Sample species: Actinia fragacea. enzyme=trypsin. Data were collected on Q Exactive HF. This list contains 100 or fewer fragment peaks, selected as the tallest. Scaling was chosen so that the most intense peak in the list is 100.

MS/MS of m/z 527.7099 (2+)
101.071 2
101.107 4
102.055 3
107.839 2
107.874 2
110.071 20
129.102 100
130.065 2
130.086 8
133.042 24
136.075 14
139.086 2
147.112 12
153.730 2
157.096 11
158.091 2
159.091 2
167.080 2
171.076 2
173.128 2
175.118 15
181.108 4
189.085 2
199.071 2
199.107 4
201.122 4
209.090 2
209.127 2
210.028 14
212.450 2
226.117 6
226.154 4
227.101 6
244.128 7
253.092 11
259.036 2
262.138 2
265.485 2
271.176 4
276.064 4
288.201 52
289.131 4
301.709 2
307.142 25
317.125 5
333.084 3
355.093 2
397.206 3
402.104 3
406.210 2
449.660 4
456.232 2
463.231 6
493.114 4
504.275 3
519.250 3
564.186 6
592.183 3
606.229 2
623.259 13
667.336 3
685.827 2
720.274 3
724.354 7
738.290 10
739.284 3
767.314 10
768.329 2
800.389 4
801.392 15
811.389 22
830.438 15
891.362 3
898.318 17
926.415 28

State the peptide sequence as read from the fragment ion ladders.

Since the precursor at m/z 527.7099 has charge 2+, its neutral mass is 1053.405 Da.

y series, C-terminal end first, starting from the mass of water plus a proton (19.018):
y1 147.112: +128.094 = K
y2 307.142: +160.030 = C(+57.02)
y3 406.210: +99.068 = V
y4 463.231: +57.021 = G
y5 623.259: +160.028 = C(+57.02)
y6 738.290: +115.031 = D
y7 898.318: +160.028 = C(+57.02)
From: last y ion; to: whole peptide (MH+); difference: 156.09 = possibly R, or G + V (order not shown)

b ions, from the N-terminus, starting at a proton (1.007):
b? 157.096: +156.089 = possibly R, or G + V (order not shown)
b? 317.125: +160.029 = C(+57.02)
b? 592.183: +275.058 = possibly C(+57.02) + D (order not shown)

What the steps support is {156.089}C(cam)DC(cam)GVC(cam)K; they leave the rest open.

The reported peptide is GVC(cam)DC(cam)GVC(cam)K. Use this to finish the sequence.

GV weighs 156.090, for the gap of 156.089.
Its calculated mass is 1053.404 Da, and the precursor gives 1053.405.

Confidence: 99%
Peak assignments:
129.102 a2
307.142 y2
133.042 immonium C(cam)
898.318 y7
623.259 y5
147.112 y1
157.096 b2
738.290 y6
130.086 y1-17
564.186 a5
463.231 y4
317.125 b3
449.660 y7(2+)
493.114 int C(cam)DC(cam)G
289.131 a3
101.107 immonium K
592.183 b5
333.084 int DC(cam)G
720.274 y6-18
606.229 y5-17
406.210 y3
139.086 b2-18